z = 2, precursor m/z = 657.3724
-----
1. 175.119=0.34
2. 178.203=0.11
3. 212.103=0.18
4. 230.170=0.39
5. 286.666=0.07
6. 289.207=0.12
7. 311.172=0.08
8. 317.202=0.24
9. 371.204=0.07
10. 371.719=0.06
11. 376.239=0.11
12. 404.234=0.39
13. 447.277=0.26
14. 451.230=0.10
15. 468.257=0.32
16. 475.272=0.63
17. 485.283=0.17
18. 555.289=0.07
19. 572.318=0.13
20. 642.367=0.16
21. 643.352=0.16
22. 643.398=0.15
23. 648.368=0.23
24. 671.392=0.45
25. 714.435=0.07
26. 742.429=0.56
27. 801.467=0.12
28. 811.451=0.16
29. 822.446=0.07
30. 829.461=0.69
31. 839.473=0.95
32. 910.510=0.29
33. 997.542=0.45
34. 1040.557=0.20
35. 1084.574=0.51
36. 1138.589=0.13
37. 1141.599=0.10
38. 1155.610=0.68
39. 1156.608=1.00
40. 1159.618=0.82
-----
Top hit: [TMT6plex]-SSAPVASPNVR
Confidence: 99%
Next best: none in contention
Modified residues: a TMT 6/10/11-plex tag on the N-terminus
Elemental formula: C53[13C]4H97N16[15N]O18
Monoisotopic mass: 1312.7302 Da
Precursor error: +0.0 ppm
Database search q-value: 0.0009
Measured neutral mass: 1312.730 Da
Cleavage: one end was not made by the enzyme
Order not shown by the fragments: P8-N9
Peak assignments: y1 at 175.119 | PN internal at 212.103 | cleaved tag at 230.170 | a1 at 289.207 | PNV internal at 311.172 | b1 at 317.202 | y3-NH3 at 371.204 | a2 at 376.239 | b2 at 404.234 | a3 at 447.277 | y4-NH3 at 468.257 | b3 at 475.272 | y4 at 485.283 | y5-NH3 at 555.289 | b4 at 572.318 | y6 at 643.352 | a5 at 643.398 | prec-H2O++ at 648.368 | b5 at 671.392 | a6 at 714.435 | b6 at 742.429 | a7 at 801.467 | b7-H2O at 811.451 | y8-NH3 at 822.446 | b7 at 829.461 | y8 at 839.473 | y9 at 910.510 | y10 at 997.542 | b9 at 1040.557

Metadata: The analysed material came from Mus musculus. Recorded for this sample: run type: fraction series; material: liver; genotype: Hlcs floxed; time: 24 h fasted; tmt mix: eGFP-injected control and iCre-injected Hlcs liver knockout; fraction: 24. Proteolytic enzyme: trypsin. Tandem mass spectra were obtained on Orbitrap Fusion Lumos by means of HCD fragmentation.